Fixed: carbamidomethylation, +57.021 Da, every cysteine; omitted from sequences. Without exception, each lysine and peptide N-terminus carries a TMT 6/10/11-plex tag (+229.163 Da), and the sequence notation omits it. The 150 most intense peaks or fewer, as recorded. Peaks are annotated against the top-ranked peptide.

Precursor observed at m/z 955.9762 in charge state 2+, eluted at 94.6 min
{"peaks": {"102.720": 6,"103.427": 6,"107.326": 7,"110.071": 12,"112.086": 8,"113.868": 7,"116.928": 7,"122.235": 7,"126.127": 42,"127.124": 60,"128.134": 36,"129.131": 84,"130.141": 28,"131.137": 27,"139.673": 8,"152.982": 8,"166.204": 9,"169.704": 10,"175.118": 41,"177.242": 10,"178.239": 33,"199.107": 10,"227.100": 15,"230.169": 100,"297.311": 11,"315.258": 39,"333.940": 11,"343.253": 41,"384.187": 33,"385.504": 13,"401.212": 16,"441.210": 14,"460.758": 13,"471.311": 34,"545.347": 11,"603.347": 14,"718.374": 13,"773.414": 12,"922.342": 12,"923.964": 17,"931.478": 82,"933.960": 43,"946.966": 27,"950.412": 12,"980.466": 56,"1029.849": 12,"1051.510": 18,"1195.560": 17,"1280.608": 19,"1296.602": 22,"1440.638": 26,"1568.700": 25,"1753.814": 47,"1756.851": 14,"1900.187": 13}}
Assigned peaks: y_1 +R at 175.118, y_3 +PE at 401.212, y_7 at 773.414, y_9 +AS at 931.478, y_12 +SFD at 1280.608, y_13 +C at 1440.638, y_14 +Q at 1568.700, b_1 +I at 343.253, b_2 +Q at 471.311, b_4 +CS at 718.374, b_6 +FD at 980.466, b_7 +A at 1051.510, b_9 +SG at 1195.560, b_10 +T at 1296.602, y_3-NH3 at 384.187, a_1 at 315.258, a_3 at 603.347, prec-H2O^2 at 946.966, int. TP at 199.107, int. PE at 227.100, immonium R-NH3 at 112.086, whole tag at 230.169, tag reporter at 126.127, tag reporter at 127.124, tag reporter at 128.134, tag reporter at 129.131, tag reporter at 130.141, tag reporter at 131.137
Best hit: IQCSFDASGTLTPER
Confidence: confident, 99%
Modified residues: only the fixed ones; Molecular formula: C78[13C]4H132N21[15N]O28S; Monoisotopic mass: 1909.9407 Da; Share of listed intensity explained: 72%; Bonds covered: 11 of 14; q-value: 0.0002; Neutral mass: 1909.938 Da

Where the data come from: The material is from Felis catus. The study profiles metabolic reprogramming in the kidneys of domestic cats with spontaneous chronic kidney disease, comparing healthy controls, early-stage (IRIS 1/2) and late-stage (IRIS 3/4) CKD. Renal cortex and medulla proteomes were measured with TMT 6-plex multiplexing, with pooled reference channels in every set, alongside serum metabolomics and tissue RNA-seq. The sample: material: kidney cortex. Digestion of the proteins employed trypsin. MS/MS acquired on Orbitrap Fusion Lumos.